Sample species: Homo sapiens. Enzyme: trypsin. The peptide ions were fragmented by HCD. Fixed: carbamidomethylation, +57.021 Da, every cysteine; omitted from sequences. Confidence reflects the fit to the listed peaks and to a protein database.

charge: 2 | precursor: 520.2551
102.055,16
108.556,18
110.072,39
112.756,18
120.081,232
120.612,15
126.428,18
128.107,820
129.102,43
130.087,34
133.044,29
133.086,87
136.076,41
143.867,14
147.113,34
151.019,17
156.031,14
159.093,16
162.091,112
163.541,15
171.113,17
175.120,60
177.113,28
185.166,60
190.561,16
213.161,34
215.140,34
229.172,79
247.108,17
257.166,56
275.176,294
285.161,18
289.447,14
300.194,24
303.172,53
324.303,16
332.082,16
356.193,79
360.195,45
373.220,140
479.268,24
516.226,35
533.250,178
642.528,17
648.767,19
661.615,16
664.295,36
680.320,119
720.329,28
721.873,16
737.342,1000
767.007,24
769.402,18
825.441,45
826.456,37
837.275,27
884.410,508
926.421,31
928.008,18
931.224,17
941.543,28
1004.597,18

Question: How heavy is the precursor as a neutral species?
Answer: (m/z − 1.00728) × 2 = 1038.496 Da.

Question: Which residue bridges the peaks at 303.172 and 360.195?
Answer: The distance between the peaks is 57.023, which fits the residue mass of glycine (G), 57.021.

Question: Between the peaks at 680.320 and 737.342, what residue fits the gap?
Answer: The gap equals 57.022 and corresponds to glycine (G), which has a residue mass of 57.021.

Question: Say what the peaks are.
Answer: y1 = 175.120; y3 = 373.220; y4 = 533.250; y5 = 680.320; y6 = 737.342; y7 = 884.410; b2 = 303.172; b3 = 360.195; y3-NH3 = 356.193; y4-NH3 = 516.226; b2-H2O = 285.161; a1 = 128.107; a2 = 275.176; imm(F) = 120.081; imm(C(cam)) = 133.044

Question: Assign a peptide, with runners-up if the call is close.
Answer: (+42.01)-LFGFCPTR, confident

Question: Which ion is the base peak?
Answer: m/z 737.342 corresponds to y6, i.e. the last 6 residues (GFCPTR), charge 1+.

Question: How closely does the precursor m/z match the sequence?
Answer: The error is 0.0 ppm, given a calculated m/z of 520.2551.